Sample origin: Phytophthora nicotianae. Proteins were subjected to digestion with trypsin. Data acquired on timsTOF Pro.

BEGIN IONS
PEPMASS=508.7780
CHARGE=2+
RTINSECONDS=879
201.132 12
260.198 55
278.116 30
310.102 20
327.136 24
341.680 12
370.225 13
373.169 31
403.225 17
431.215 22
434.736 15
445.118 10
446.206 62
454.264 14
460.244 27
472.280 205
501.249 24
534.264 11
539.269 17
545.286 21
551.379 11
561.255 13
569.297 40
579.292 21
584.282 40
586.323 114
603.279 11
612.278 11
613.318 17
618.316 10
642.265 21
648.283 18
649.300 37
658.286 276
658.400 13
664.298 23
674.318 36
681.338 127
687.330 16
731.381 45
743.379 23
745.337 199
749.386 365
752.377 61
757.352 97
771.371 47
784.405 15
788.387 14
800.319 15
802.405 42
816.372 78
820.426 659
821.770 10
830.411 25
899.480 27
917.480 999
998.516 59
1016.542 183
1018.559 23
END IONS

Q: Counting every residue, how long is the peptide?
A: 9 residues long.

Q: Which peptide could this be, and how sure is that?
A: VPAYNPDLK
Confidence: 99%

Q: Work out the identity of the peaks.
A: y(8) = 917.480; y(7) = 820.426; y(6) = 749.386; internal PAYNPD = 658.286; y(4) = 472.280; precursor = 1016.542; y(5) = 586.323; b(7) = 757.352; internal PAYN = 446.206; y(2) = 260.198; y(6)-H2O = 731.381; y(7)-H2O = 802.405; y(5)-NH3 = 569.297; internal YN = 278.116; y(4)-H2O = 454.264

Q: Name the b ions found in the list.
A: b7.

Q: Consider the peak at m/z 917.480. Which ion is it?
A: That peak, m/z 917.480, is y(8): the last 8 residues (PAYNPDLK), charge 1+.

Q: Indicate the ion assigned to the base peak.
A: At m/z 917.480: y(8), corresponding to the last 8 residues (PAYNPDLK), charge 1+.

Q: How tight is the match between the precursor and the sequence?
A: Theory gives m/z 508.7742; the error is then +7.5 ppm.